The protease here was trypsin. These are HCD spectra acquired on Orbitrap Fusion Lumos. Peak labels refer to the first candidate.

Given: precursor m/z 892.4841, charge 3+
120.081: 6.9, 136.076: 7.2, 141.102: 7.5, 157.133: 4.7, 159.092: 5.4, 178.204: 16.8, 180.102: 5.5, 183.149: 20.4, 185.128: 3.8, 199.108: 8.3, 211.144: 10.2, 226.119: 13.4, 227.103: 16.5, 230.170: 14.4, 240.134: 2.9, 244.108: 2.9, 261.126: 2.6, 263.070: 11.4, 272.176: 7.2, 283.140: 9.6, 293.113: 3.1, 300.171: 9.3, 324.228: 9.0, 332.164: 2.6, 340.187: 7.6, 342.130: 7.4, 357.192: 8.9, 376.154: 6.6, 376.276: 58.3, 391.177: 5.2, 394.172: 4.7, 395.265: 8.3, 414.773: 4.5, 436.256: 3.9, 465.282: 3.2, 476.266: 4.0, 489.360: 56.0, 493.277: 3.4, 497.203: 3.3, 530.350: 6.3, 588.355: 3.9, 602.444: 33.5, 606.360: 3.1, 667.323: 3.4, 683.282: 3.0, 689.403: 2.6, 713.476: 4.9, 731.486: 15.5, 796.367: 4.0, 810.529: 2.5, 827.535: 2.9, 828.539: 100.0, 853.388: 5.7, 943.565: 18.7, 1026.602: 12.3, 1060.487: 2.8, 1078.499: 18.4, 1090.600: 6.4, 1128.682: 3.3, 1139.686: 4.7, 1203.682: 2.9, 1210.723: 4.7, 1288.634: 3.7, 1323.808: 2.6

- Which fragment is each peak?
  imm(F) 120.081
imm(Y) 136.076
internal-LA-28 157.133
imm(W) 159.092
internal-PI-28 183.149
internal-LA 185.128
internal-PE-28 199.108
internal-PI 211.144
internal-PQ 226.119
internal-PE 227.103
whole tag 230.170
internal-WG 244.108
internal-IM(+15.99) 261.126
internal-M(+15.99)D 263.070
a2 272.176
internal-GPQ 283.140
internal-YE 293.113
b2 300.171
internal-PIL 324.228
internal-AIM(+15.99) 332.164
internal-PEI 340.187
internal-DPE 342.130
b3 357.192
internal-IM(+15.99)D 376.154
y1 376.276
internal-WGF 391.177
internal-PILA 395.265
y5^2 414.773
internal-PQPI 436.256
y2 489.360
internal-GFYE 497.203
y3 602.444
b5 667.323
y4-18 713.476
y4 731.486
b6 796.367
y5-18 810.529
y5 828.539
b7 853.388
y6 943.565
y7-64 1026.602
b9-18 1060.487
b9 1078.499
y7 1090.600
y8-64 1139.686
y8 1203.682
y9-64 1210.723
b11 1288.634
y10-64 1323.808

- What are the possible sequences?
  IWGFYEGPQPILAIM(+15.99)DPEIIK(+229.16) 99%

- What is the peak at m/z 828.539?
  m/z 828.539 represents y5, namely the last 5 residues (PEIIK), charge 1+.

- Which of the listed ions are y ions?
  y1, y2, y3, y4, y5, y6, y7 and y8.